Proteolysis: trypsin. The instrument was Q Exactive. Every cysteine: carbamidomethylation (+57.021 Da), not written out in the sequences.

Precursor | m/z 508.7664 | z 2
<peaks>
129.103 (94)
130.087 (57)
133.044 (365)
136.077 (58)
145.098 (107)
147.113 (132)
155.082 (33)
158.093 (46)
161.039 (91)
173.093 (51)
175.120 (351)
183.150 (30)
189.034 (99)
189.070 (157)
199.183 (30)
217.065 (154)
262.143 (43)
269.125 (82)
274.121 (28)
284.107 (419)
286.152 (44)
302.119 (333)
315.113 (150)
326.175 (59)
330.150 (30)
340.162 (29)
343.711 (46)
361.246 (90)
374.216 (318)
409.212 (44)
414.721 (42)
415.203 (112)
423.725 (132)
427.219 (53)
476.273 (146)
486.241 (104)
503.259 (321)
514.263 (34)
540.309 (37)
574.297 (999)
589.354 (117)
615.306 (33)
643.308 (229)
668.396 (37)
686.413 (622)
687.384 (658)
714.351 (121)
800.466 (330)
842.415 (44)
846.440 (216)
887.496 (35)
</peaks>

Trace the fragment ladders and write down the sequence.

For the precursor at m/z 508.7664 in charge state 2+, the neutral mass is 1015.518 Da.

The y series is read from the C-terminus and starts from water plus a proton (19.018):
y1 175.120: +156.102 = R
y3 374.216: +199.096 = possibly A + Q
y4 503.259: +129.043 = E
y5 574.297: +71.038 = A
y6 687.384: +113.087 = L/I
y7 800.466: +113.082 = L/I
From the final y ion to the whole peptide (MH+): 216.06 = possibly D + T, or E + S

b ladder as read from the N-terminus, with a proton (1.007) as the base:
b2 217.065: +216.058 = possibly D + T, or E + S
b3 330.150: +113.085 = L/I
b? 643.308: +313.158 = a gap, left open
b? 714.351: +71.043 = A
b? 842.415: +128.064 = Q
Subtract the last b ion from the whole peptide (MH+, less water): 156.10 = R

These singly charged ions give only part of the sequence: <gap 216.058>LLAEAQR. L stands for leucine or isoleucine, which have the same mass.

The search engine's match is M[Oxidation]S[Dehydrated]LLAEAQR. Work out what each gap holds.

- M[Oxidation]S[Dehydrated]: calculated 216.057, observed 216.058
Whole peptide: calculated 1015.512 Da, measured 1015.518.

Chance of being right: 90%
Annotation:
m/z 158.093: y1-NH3
m/z 175.120: y1
m/z 189.070: a2
m/z 217.065: b2
m/z 286.152: y2-NH3
m/z 330.150: b3
m/z 374.216: y3
m/z 503.259: y4
m/z 574.297: y5
m/z 643.308: b6
m/z 687.384: y6
m/z 714.351: b7
m/z 800.466: y7
m/z 842.415: b8